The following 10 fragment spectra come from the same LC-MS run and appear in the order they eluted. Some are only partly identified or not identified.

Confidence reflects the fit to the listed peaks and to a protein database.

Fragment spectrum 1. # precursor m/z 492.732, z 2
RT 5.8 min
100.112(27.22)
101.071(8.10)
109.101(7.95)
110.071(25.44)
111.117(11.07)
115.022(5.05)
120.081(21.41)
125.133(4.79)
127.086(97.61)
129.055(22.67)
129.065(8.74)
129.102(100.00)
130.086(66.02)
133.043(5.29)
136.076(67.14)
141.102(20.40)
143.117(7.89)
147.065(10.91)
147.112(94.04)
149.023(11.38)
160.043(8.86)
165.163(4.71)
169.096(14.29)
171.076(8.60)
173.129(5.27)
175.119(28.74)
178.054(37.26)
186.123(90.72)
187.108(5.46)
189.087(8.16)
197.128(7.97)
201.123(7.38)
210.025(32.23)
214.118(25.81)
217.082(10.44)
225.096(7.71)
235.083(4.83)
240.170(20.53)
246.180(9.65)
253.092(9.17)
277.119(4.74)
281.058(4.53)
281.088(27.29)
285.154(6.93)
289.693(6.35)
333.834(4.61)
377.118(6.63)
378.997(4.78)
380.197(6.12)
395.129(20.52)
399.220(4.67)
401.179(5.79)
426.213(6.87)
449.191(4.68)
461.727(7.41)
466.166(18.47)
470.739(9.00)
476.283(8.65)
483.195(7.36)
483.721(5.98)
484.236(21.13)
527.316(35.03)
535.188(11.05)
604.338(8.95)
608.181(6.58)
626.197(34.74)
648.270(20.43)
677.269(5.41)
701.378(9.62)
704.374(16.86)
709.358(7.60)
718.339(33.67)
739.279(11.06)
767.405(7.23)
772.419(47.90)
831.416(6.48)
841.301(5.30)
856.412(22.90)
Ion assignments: 110.071 (imm H); 129.102 (y1-H2O+); 130.086 (y1-NH3+); 133.043 (imm C(cam)); 147.112 (y1+); 246.180 (y2+); 253.092 (a2+); 281.088 (b2+); 377.118 (b3-H2O+); 395.129 (b3+); 466.166 (b4+); 483.721 (p-H2O++); 608.181 (b5-H2O+); 626.197 (b5+); 704.374 (y6+); 739.279 (b6+)
Proposed peptides:
* (fo)-DHNAC(cam)LVK - 80%

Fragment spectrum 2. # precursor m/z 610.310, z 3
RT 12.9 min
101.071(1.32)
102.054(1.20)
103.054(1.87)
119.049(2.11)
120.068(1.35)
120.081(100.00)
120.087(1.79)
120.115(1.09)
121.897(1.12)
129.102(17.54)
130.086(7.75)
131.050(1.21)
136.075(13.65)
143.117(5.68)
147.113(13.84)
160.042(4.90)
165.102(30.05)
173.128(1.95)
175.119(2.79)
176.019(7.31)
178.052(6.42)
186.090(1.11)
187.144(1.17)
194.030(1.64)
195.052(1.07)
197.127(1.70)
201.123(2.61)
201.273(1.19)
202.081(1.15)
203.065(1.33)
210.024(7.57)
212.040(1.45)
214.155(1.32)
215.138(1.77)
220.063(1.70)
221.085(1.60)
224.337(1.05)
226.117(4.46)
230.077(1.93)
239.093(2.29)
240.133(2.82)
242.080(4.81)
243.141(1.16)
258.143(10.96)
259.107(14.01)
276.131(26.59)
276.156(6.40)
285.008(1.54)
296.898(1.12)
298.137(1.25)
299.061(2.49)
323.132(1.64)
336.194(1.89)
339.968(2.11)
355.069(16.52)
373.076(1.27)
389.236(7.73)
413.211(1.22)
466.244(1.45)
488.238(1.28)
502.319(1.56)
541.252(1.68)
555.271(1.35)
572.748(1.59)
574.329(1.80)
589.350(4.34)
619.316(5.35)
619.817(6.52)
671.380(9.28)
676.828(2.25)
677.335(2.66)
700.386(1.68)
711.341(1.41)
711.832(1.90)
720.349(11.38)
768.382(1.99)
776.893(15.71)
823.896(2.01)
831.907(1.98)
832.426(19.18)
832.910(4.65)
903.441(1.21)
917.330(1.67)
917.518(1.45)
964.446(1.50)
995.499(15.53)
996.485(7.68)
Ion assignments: 101.071 (imm Q); 102.054 (imm E); 120.081 (imm F); 129.102 (y1-H2O+); 130.086 (y1-NH3+); 136.075 (imm Y); 147.113 (y1+); 173.128 (internal-IS-CO); 201.123 (internal-IS); 202.081 (internal-DN-CO); 203.065 (internal-SD); 230.077 (internal-DN); 243.141 (internal-NK); 258.143 (y2-H2O+); 259.107 (b2-NH3+); 276.131 (b2+); 276.156 (y2+); 389.236 (y3+); 502.319 (y4+); 589.350 (y5+); 619.316 (y10++); 619.817 (y10++ isotope); 676.828 (y11++); 677.335 (y11++ isotope); 700.386 (y6-NH3+); 711.341 (b12-H2O++); 711.832 (b12-NH3++); 720.349 (b12++); 768.382 (b13-NH3++); 776.893 (b13++); 831.907 (y14-H2O++); 832.426 (y7+); 832.910 (b14-NH3++); 995.499 (y8+); 996.485 (b8+)
Proposed peptides:
* FQISDNKYDQSIIEK via the M+1 peak - 99%

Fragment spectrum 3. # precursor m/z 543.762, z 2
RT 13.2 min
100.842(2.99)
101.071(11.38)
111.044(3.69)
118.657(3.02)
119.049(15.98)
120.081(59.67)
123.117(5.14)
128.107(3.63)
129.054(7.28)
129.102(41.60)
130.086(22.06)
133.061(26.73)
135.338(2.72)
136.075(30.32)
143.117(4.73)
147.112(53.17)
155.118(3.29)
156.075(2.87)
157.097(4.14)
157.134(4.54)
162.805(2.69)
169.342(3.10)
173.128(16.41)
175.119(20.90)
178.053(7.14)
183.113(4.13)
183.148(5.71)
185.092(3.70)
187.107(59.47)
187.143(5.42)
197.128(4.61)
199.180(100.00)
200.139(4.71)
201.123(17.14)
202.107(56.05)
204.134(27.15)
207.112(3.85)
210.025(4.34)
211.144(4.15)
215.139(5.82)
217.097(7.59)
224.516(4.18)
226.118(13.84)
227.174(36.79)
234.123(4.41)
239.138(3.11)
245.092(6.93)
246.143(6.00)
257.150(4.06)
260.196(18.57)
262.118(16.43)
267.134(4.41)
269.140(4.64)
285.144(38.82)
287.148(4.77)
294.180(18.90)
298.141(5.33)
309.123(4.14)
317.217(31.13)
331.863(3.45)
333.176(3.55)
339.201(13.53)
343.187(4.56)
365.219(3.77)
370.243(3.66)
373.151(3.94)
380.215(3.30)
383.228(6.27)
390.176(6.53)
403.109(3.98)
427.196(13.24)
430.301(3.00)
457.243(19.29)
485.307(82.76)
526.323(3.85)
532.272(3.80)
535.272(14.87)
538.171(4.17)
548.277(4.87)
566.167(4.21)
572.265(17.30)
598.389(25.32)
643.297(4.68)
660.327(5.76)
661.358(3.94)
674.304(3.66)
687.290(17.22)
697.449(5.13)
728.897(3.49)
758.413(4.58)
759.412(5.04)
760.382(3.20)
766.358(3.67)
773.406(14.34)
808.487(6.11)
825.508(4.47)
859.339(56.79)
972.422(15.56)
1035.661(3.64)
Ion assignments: 120.081 (imm F); 129.102 (y1-H2O+); 130.086 (y1-NH3+); 136.075 (imm Y); 147.112 (y1+); 199.180 (a2+); 227.174 (b2+); 294.180 (y2+); 403.109 (internal-GDDD); 457.243 (y3+); 572.265 (y4+); 687.290 (y5+); 859.339 (y7+); 972.422 (y8+)
Proposed peptides:
* IIGDDDYFK via the M+1 peak - 99%

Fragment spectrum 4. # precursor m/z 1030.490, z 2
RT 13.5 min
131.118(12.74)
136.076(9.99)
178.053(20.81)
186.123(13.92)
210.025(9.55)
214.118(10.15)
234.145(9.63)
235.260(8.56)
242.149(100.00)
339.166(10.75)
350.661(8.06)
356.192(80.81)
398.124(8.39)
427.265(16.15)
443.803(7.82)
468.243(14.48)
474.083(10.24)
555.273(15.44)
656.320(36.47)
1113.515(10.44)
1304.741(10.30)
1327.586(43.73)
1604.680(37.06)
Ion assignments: 136.076 (imm Y); 186.123 (internal-NV-CO); 214.118 (internal-NV); 234.145 (y2+); 242.149 (b2+); 339.166 (b3-NH3+); 356.192 (b3+); 468.243 (y4+); 555.273 (y5+); 656.320 (y6+); 1327.586 (y12+)
Proposed peptides:
* LQNVGGYSQNNDITSSFSK via the M+1 peak - 90%

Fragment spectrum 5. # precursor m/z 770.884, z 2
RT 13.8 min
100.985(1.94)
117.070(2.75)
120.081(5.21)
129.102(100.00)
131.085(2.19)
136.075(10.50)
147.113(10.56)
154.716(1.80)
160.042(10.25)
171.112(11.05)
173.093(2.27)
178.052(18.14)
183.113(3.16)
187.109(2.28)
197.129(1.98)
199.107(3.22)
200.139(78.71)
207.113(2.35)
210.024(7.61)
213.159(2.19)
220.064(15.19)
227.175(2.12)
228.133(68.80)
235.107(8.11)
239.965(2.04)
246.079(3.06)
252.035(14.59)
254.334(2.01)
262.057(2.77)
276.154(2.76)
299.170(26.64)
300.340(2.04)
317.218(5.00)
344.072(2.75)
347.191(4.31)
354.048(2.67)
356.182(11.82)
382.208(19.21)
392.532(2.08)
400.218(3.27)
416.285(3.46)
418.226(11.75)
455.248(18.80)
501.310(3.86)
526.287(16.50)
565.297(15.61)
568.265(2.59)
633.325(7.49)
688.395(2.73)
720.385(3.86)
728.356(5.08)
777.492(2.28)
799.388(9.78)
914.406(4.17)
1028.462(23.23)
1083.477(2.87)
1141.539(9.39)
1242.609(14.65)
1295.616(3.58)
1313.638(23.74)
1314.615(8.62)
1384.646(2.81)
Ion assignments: 120.081 (imm F); 129.102 (a1+); 136.075 (imm Y); 147.113 (y1+); 200.139 (a2+); 207.113 (internal-AY-CO); 228.133 (b2+); 235.107 (internal-AY); 276.154 (y2+); 299.170 (b3+); 347.191 (y3+); 382.208 (b4-H2O+); 400.218 (b4+); 418.226 (y4+); 565.297 (y5+); 728.356 (y6+); 799.388 (y7+); 1028.462 (y9+); 1141.539 (y10+); 1242.609 (y11+); 1295.616 (y12-H2O+); 1313.638 (y12+)
Proposed peptides:
* (cam)-VAATINDAYFAAEK - 65%

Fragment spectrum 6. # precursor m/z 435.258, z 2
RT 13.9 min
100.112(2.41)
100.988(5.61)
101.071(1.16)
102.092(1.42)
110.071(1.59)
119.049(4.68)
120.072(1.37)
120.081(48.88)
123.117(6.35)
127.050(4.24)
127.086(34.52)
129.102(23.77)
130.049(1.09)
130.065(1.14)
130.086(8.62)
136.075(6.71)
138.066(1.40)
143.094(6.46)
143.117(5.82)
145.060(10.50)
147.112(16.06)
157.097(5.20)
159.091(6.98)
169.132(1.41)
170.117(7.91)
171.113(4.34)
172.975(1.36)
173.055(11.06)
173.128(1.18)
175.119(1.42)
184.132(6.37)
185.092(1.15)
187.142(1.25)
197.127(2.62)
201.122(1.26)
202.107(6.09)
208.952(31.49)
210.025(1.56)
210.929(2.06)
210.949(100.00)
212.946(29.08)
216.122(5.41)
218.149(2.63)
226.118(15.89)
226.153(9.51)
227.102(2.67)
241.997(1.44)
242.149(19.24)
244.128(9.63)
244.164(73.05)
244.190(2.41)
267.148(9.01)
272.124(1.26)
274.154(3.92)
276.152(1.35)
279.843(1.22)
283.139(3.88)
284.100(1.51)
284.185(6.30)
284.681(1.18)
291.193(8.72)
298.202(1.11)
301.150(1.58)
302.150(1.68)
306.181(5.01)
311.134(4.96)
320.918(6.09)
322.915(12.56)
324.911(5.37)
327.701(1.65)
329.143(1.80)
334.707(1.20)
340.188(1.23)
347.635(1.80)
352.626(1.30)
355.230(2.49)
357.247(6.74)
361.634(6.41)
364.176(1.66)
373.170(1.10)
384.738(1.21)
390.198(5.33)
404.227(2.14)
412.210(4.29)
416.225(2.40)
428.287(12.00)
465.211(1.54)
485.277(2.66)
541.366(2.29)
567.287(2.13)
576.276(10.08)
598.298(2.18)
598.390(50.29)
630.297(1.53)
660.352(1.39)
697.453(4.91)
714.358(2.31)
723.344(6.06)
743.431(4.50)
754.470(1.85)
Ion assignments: 129.102 (y1-H2O+); 130.086 (y1-NH3+); 145.060 (a2+); 147.112 (y1+); 173.055 (b2+); 226.153 (y2-H2O+); 242.149 (internal-GIA); 244.128 (a3+); 244.164 (y2+); 272.124 (b3+); 301.150 (a4+); 311.134 (b4-H2O+); 329.143 (b4+); 355.230 (internal-GIAL); 357.247 (y3+); 428.287 (y4+); 541.366 (y5+); 598.390 (y6+); 697.453 (y7+); 754.470 (y8+)
Proposed peptides:
* N(deam)GVGIALPK - 99%

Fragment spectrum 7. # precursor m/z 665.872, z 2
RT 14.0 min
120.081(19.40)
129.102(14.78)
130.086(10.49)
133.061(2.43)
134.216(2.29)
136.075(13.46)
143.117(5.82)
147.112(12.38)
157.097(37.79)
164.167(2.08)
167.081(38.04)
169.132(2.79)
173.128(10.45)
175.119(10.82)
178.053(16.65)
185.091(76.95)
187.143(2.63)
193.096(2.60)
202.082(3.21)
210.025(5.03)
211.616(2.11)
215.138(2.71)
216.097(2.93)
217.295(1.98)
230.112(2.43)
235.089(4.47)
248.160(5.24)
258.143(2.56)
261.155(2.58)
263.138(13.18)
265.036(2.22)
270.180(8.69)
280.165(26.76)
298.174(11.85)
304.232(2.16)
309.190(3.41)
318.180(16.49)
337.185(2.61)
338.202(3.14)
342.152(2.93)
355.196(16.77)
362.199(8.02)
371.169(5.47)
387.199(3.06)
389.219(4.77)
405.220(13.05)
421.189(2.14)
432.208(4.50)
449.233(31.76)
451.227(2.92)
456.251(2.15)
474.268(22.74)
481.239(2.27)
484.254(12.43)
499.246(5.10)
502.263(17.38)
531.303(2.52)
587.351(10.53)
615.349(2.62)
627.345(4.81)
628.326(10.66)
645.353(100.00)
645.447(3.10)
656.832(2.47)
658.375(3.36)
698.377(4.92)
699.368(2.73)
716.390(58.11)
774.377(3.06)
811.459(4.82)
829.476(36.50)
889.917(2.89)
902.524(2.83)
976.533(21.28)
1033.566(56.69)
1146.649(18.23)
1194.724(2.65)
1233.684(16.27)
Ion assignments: 120.081 (imm F); 129.102 (y1-H2O+); 130.086 (y1-NH3+); 147.112 (y1+); 157.097 (a2+); 167.081 (b2-H2O+); 185.091 (b2+); 202.082 (internal-SN); 216.097 (internal-NT); 248.160 (y2+); 258.143 (internal-SIG); 270.180 (a3+); 280.165 (b3-H2O+); 298.174 (b3+); 318.180 (internal-IGF); 337.185 (b4-H2O+); 355.196 (b4+); 362.199 (y3+); 389.219 (internal-GFIA); 432.208 (y4-NH3+); 449.233 (y4+); 474.268 (a5+); 484.254 (b5-H2O+); 499.246 (internal-PVSNT); 502.263 (b5+); 587.351 (a6+); 615.349 (b6+); 627.345 (y6-H2O+); 628.326 (y6-NH3+); 645.353 (y6+); 698.377 (y7-H2O+); 699.368 (y7-NH3+); 716.390 (y7+); 811.459 (y8-H2O+); 829.476 (y8+); 976.533 (y9+); 1033.566 (y10+); 1146.649 (y11+); 1233.684 (y12+)
Proposed peptides:
* PSIGFIAPVSNTK - 99%
Termini: one end was not made by the enzyme

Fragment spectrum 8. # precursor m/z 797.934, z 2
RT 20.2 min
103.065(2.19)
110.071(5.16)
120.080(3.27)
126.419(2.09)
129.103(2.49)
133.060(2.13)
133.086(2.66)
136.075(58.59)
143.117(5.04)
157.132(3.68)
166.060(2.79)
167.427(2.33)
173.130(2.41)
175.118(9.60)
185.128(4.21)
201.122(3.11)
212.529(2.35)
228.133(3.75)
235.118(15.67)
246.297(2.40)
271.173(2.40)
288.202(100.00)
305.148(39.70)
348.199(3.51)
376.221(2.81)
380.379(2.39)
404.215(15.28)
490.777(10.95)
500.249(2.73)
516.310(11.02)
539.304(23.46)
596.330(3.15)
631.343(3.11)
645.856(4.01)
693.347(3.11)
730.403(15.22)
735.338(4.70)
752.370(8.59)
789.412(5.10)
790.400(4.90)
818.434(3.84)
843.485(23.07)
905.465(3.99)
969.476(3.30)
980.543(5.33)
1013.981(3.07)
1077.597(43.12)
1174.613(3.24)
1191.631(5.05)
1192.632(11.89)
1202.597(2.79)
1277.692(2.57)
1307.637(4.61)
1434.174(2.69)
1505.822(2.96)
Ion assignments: 110.071 (imm H); 136.075 (imm Y); 175.118 (y1+); 235.118 (internal-PH); 271.173 (y2-NH3+); 288.202 (y2+); 305.148 (b2+); 348.199 (internal-PHI); 376.221 (a3+); 404.215 (b3+); 490.777 (y8++); 500.249 (b4-H2O+); 516.310 (y4+); 539.304 (y9++); 596.330 (y10++); 631.343 (y5+); 645.856 (y11++); 730.403 (y6+); 735.338 (b6-NH3+); 752.370 (b6+); 789.412 (p-NH3++); 843.485 (y7+); 980.543 (y8+); 1077.597 (y9+); 1174.613 (b10-H2O+); 1191.631 (y10+); 1192.632 (b10+); 1307.637 (b11+)
Proposed peptides:
* (fo)-IYVNPHIVDIDIR - 85%

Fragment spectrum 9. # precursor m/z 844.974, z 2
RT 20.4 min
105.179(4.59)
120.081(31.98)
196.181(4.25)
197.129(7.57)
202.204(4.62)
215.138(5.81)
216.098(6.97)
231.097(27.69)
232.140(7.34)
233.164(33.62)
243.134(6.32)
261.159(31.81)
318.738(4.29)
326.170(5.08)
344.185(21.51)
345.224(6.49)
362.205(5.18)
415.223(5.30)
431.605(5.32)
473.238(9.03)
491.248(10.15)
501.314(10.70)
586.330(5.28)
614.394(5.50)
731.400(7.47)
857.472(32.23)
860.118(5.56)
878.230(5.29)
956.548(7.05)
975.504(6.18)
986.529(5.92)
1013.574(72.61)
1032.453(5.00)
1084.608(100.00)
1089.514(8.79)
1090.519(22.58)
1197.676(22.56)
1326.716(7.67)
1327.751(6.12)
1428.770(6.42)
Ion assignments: 120.081 (imm F); 197.129 (internal-LT-H2O); 215.138 (internal-LT); 231.097 (internal-TE); 232.140 (y2+); 233.164 (a2+); 243.134 (internal-EI); 261.159 (b2+); 345.224 (y3+); 362.205 (b3+); 473.238 (b4-H2O+); 491.248 (b4+); 501.314 (y5+); 586.330 (b5-H2O+); 614.394 (y6+); 857.472 (y8+); 956.548 (y9+); 1013.574 (y10+); 1084.608 (y11+); 1197.676 (y12+); 1326.716 (y13+)
Proposed peptides:
* FLTEIAGVNELGVLGR via the M+1 peak - 99%

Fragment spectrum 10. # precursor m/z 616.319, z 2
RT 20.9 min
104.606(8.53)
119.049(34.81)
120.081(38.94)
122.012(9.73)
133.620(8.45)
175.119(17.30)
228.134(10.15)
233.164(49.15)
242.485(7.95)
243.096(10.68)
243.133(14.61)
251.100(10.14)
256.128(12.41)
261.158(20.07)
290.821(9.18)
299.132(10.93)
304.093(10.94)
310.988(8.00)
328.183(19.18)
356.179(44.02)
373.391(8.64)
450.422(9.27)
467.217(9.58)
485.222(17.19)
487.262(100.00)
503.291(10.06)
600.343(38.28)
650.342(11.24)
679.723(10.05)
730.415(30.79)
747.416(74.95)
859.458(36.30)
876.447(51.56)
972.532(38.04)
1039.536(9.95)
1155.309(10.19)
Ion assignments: 120.081 (imm F); 175.119 (y1+); 233.164 (internal-FL-CO); 243.096 (b2+); 243.133 (internal-IE); 261.158 (internal-FL); 328.183 (a3+); 356.179 (b3+); 467.217 (b4-H2O+); 485.222 (b4+); 487.262 (y4+); 600.343 (y5+); 747.416 (y6+); 876.447 (y7+)
Proposed peptides:
* (fo)-VDIEFLPTNR - 90%

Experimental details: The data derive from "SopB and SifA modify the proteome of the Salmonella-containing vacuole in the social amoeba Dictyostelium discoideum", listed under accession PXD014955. Species listed for the study: Dictyostelium discoideum and Salmonella enterica subsp. enterica serovar Typhimurium str. 14028S. The study asks how the Salmonella Typhimurium effectors SopB and SifA remodel the Salmonella-containing vacuole in the amoeba Dictyostelium discoideum. Fractions enriched in the vacuoles were isolated from amoebae infected with wild-type, sopB or sifA bacteria and analysed by gel-fractionated shotgun proteomics. Recorded for this sample: fraction: gel slice 1. Peptides were generated by digestion with trypsin. These are HCD spectra acquired on Q Exactive.